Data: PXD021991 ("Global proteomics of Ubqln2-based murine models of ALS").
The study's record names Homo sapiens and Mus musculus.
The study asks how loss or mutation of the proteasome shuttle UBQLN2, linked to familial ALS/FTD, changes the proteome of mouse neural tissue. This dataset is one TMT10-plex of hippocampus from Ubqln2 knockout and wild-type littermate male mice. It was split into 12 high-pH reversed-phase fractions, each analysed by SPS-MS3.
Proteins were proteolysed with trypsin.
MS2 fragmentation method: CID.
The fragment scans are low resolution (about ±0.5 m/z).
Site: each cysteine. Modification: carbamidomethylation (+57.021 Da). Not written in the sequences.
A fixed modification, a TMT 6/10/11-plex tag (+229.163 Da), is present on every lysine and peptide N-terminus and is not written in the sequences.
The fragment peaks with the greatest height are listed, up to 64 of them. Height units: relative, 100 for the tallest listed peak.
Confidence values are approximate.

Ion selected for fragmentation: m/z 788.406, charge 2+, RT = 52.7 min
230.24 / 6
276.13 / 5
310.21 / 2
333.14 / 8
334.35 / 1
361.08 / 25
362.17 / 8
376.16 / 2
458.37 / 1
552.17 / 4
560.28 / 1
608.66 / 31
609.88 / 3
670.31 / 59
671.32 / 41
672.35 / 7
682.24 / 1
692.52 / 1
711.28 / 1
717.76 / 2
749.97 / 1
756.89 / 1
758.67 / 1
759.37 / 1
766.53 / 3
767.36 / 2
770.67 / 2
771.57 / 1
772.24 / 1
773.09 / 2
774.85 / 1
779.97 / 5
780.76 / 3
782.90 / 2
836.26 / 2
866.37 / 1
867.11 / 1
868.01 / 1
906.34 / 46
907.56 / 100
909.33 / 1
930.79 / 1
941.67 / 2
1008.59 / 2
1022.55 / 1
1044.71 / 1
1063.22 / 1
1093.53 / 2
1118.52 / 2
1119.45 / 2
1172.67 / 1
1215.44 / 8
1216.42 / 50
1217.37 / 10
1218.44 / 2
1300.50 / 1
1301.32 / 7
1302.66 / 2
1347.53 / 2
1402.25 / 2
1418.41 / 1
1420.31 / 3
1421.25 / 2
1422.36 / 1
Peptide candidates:
* MPPDPYLQETR (95%)
Molecular formula: C67[13C]4H111N16[15N]O21S
Theoretical neutral mass: 1574.7966 Da
Matched intensity: 38%
Precursor neutral mass: 1574.797 Da
Stretches of unproven order: P2-D4, P5-E9, T10-R11
Ions assigned:
230.24 / 6 none
276.13 / 5 y2
310.21 / 2 none
333.14 / 8 a1
334.35 / 1 none
361.08 / 25 b1
362.17 / 8 b1 isotope
376.16 / 2 none
458.37 / 1 none
552.17 / 4 none
560.28 / 1 none
608.66 / 31 y10(2+)
609.88 / 3 none
670.31 / 59 b4
671.32 / 41 none
672.35 / 7 none
682.24 / 1 none
692.52 / 1 none
711.28 / 1 none
717.76 / 2 none
749.97 / 1 none
756.89 / 1 none
758.67 / 1 none
759.37 / 1 none
766.53 / 3 none
767.36 / 2 none
770.67 / 2 none
771.57 / 1 none
772.24 / 1 none
773.09 / 2 none
774.85 / 1 none
779.97 / 5 none
780.76 / 3 none
782.90 / 2 none
836.26 / 2 none
866.37 / 1 none
867.11 / 1 none
868.01 / 1 none
906.34 / 46 y7
907.56 / 100 none
909.33 / 1 none
930.79 / 1 none
941.67 / 2 none
1008.59 / 2 none
1022.55 / 1 none
1044.71 / 1 none
1063.22 / 1 none
1093.53 / 2 none
1118.52 / 2 none
1119.45 / 2 none
1172.67 / 1 none
1215.44 / 8 y10
1216.42 / 50 none
1217.37 / 10 none
1218.44 / 2 none
1300.50 / 1 none
1301.32 / 7 none
1302.66 / 2 none
1347.53 / 2 none
1402.25 / 2 none
1418.41 / 1 none
1420.31 / 3 none
1421.25 / 2 none
1422.36 / 1 none